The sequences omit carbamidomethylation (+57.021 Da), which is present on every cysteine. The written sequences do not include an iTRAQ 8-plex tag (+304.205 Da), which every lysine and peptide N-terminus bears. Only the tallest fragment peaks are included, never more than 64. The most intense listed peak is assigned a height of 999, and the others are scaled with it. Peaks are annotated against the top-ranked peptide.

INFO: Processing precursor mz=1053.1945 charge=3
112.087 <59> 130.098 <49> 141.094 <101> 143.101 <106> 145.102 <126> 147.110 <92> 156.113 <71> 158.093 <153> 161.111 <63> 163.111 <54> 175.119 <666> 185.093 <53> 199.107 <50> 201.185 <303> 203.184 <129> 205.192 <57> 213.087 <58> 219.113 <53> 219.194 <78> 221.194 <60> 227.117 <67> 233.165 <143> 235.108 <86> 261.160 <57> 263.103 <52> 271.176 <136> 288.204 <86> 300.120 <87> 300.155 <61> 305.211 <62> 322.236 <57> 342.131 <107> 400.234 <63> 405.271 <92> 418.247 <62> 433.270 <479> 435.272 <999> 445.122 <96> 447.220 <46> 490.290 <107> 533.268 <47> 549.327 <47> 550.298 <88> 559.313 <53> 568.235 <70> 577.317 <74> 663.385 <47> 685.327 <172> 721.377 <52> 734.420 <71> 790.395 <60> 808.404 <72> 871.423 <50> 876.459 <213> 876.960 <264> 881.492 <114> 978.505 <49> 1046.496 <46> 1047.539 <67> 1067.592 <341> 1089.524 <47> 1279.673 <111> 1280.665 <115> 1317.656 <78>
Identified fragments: 175.12 -> y1 +R; 288.20 -> y2 +L; 435.27 -> y3 +F; 550.30 -> y4 +D; 663.39 -> y5 +L; 734.42 -> y6 +A; 881.49 -> y7 +F; 1067.59 -> y9 +SV; 1279.67 -> y11 +PD; 876.46 -> y16^2; 433.27 -> b1 +Q; 490.29 -> b2 +G; 577.32 -> b3 +S; 721.38 -> b5 +SG; 808.40 -> b6 +S; 978.51 -> b8 +LG; 1089.52 -> b20^2; 158.09 -> y1-17; 271.18 -> y2-17; 418.25 -> y3-17; 533.27 -> y4-17; 559.31 -> b3-18; 790.40 -> b6-18; 405.27 -> a1; 549.33 -> a3; 1047.54 -> precursor-17^3; 185.09 -> int. SP; 213.09 -> int. PD; 219.11 -> int. FA; 233.17 -> int. FL-28; 235.11 -> int. DF-28; 261.16 -> int. FL; 263.10 -> int. DF; 300.12 -> int. PDS; 300.16 -> int. ALD; 342.13 -> int. PED; 447.22 -> int. FALD; 112.09 -> imm(R-17); 305.21 -> intact tag; 876.96 -> y16^2 isotope; 1280.67 -> y11 isotope
Best candidate: QGSSGSLGSPEDSRGTAPDSVFALDFLR - confident, 99%
Modified residues: only the fixed ones
Chemical formula: C128[13C]7H213N38[15N]O48
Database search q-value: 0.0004
Precursor neutral mass: 3156.562 Da
Residues whose order the peaks leave open: S4-G5, L7-G8, S9-D12, S13-A17, P18-D19

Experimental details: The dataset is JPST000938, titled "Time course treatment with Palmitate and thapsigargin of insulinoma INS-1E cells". The material is from Rattus rattus. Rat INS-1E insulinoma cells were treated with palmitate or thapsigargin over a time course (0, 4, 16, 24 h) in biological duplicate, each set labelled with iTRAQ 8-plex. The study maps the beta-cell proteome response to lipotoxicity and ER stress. The sample was digested using trypsin. For these measurements the instrument was LTQ Orbitrap Velos and fragmentation was done by HCD.